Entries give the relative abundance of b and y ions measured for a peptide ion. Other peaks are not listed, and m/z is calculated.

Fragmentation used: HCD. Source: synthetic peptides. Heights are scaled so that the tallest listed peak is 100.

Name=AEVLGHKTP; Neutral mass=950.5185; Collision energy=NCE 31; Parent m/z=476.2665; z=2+
peak_mz	Rel. Int.	Ion
116.071	88	y1
201.087	100	b2
217.118	13	y2
300.155	40	b3
326.692	8	y6 2+
345.213	5	y3
376.227	9	y7 2+
418.735	6	b8 2+
482.272	6	y4
539.294	21	y5
607.320	10	b6
652.378	22	y6
735.415	20	b7
751.446	14	y7
836.462	37	b8

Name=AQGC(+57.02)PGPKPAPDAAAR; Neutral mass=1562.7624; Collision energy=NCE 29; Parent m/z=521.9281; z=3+
peak_mz	Rel. Int.	Ion
175.119	1	y1
200.103	14	b2
246.156	1	y2
252.132	1	y5 2+
257.124	3	b3
300.659	5	y6 2+
317.193	1	y3
336.177	1	y7 2+
384.704	2	y8 2+
388.230	5	y4
417.155	2	b4
447.219	1	b9 2+
448.751	1	y9 2+
482.737	1	b10 2+
497.277	2	y10 2+
503.257	1	y5
525.788	3	y11 2+
571.229	1	b6
574.315	47	y12 2+
600.310	6	y6
624.296	1	b13 2+
654.330	5	y13 2+
668.282	1	b7
671.347	1	y7
682.841	100	y14 2+
746.870	3	y15 2+
768.400	10	y8
796.377	1	b8
896.495	1	y9
964.467	1	b10
993.548	1	y10
1050.569	1	y11
1147.622	1	y12

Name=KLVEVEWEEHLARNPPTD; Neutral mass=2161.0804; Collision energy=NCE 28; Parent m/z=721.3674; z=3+
peak_mz	Rel. Int.	Ion
134.045	7	y1
242.186	20	b2
332.145	14	y3
341.255	12	b3
429.198	80	y4
470.297	6	b4
510.765	19	y9 2+
543.241	8	y5
569.366	4	b5
575.286	17	y10 2+
640.320	44	b10 2+
696.862	14	b11 2+
699.342	24	y6
732.380	9	b12 2+
732.847	20	y12 2+
770.379	59	y7
797.368	17	y13 2+
810.431	6	b13 2+
846.902	25	y14 2+
867.452	47	b14 2+
883.463	38	y8
884.488	16	b7
911.424	38	y15 2+
960.958	100	y16 2+
1013.530	11	b8
1017.500	61	y17 2+
1020.522	16	y9
1142.573	16	b9
1149.565	9	y10

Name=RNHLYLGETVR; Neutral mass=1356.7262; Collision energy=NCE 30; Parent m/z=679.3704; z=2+
peak_mz	Rel. Int.	Ion
175.119	100	y1
375.235	45	y3
492.257	18	b8 2+
542.780	15	b9 2+
601.320	22	y10 2+
837.446	18	y7
983.506	23	b8
1183.622	22	b10
1201.632	53	y10

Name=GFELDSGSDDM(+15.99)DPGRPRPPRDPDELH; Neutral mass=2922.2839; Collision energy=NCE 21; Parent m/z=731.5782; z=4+
peak_mz	Rel. Int.	Ion
205.097	34	b2
334.140	42	b3
447.224	16	b4
546.953	13	y14 3+
562.251	11	b5
610.283	4	y5
634.308	5	y16 3+
649.283	10	b6
649.283	10	b18 3+
672.650	7	y17 3+
706.304	6	b7
710.992	8	y18 3+
740.003	17	y19 3+
759.010	47	y20 3+
788.021	58	y21 3+
819.927	15	y14 2+
826.363	100	y22 3+
864.058	89	y23 3+
885.717	4	b24 3+
907.072	31	y24 3+
923.412	3	b25 3+
1285.453	4	b12

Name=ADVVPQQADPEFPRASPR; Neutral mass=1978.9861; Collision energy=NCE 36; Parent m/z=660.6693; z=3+
peak_mz	Rel. Int.	Ion
175.119	3	y1
187.071	5	b2
272.172	1	y2
286.140	24	b3
342.201	1	y6 2+
359.204	1	y3
385.208	1	b4
415.735	9	y7 2+
430.241	2	y4
480.257	1	y8 2+
528.783	100	y9 2+
586.296	2	y10 2+
621.815	5	y11 2+
683.395	1	y6
685.844	10	y12 2+
749.873	4	y13 2+
798.400	23	y14 2+
830.463	2	y7
847.934	1	y15 2+
1056.558	9	y9
1171.585	1	y10
1242.623	1	y11
1370.681	1	y12

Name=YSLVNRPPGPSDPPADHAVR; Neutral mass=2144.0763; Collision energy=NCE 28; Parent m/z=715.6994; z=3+
peak_mz	Rel. Int.	Ion
175.119	3	y1
251.103	19	b2
364.187	7	b3
383.204	8	y7 2+
431.730	100	y8 2+
463.255	3	b4
482.283	14	y4
489.244	2	y9 2+
492.767	1	b9 2+
581.286	3	y11 2+
597.310	1	y5
642.323	3	b12 2+
668.347	3	y6
690.849	2	b13 2+
706.849	14	y14 2+
733.399	7	b6
765.400	14	y7
784.900	6	y15 2+
841.922	62	y16 2+
862.453	47	y8
891.456	51	y17 2+
947.998	32	y18 2+
977.480	2	y9
984.526	4	b9
991.514	24	y19 2+
1064.512	1	y10
1168.611	2	b11
1218.586	1	y12
1283.638	22	b12

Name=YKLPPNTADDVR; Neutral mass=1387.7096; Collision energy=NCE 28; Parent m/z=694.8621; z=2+
peak_mz	Rel. Int.	Ion
175.119	6	y1
274.187	39	y2
292.166	39	b2
389.214	4	y3
405.250	42	b3
444.215	5	y8 2+
492.741	100	y9 2+
502.302	2	b4
549.283	9	y10 2+
676.326	7	y6
790.369	3	y7
887.422	16	y8
984.474	100	y9
1097.559	28	y10
1115.537	13	b10

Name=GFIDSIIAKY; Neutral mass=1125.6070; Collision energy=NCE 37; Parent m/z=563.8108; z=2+
peak_mz	Rel. Int.	Ion
182.081	19	y1
205.097	77	b2
310.176	100	y2
318.181	11	b3
381.213	72	y3
433.208	6	b4
494.297	41	y4
520.240	7	b5
607.381	11	y5
633.324	3	b6
694.413	28	y6
809.440	48	y7
922.524	18	y8